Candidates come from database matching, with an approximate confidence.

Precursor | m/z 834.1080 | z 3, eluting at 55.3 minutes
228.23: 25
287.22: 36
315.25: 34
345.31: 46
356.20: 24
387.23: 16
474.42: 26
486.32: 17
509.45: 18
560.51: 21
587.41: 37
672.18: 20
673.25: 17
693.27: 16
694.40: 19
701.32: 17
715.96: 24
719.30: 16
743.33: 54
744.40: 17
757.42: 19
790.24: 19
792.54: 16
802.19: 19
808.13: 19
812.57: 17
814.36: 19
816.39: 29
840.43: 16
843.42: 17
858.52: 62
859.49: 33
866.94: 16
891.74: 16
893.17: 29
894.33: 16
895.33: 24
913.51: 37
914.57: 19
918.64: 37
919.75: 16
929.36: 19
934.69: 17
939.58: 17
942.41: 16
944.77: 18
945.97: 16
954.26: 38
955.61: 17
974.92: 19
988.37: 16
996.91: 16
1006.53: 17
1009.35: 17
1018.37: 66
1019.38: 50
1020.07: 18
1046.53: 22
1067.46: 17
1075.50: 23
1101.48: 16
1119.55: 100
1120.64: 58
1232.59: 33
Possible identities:
* ASGVIDSALVLNQLTC[Carbamidomethyl]N[Deamidated]GVLEGIR (98%)
Mods: carbamidomethylation on C16 and deamidation on N17
Molecular formula: C106H182N30O37S
Calculated mass: 2499.3003 Da
Precursor mass error: +0.8 ppm
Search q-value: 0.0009
Protein's organism: Caenorhabditis elegans
Measured neutral mass: 2499.302 Da
Order not fixed by the main ion series: A1-V4, I5-A8, L11-Q13, G18-V19, G22-R24
What each peak is: 345.31 is y3, 474.42 is y4, 587.41 is y5, 743.33 is y7, 858.52 is y8, 1018.37 is y9, 1119.55 is y10, 560.51 is y10++, 1232.59 is y11, 315.25 is b4, 701.32 is b8, 814.36 is b9, 913.51 is b10, 840.43 is y8-H2O, 1101.48 is y10-H2O, 744.40 is y7 M+1, 859.49 is y8 M+1, 914.57 is b10 M+1, 1019.38 is y9 M+1, 1120.64 is y10 M+1

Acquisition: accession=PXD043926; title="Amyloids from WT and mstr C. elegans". Material from Caenorhabditis elegans was analysed. Sample conditions: strain: N2; genotype: wild type; material: whole worms; time: young adult; extract: amyloid enrichment (water-recovered, NaCl-precipitated insoluble fraction). The peptides result from digestion with trypsin. Data were collected with HCD fragmentation on Orbitrap Fusion Lumos. Fragment masses are of low resolution, good to about 0.5 m/z.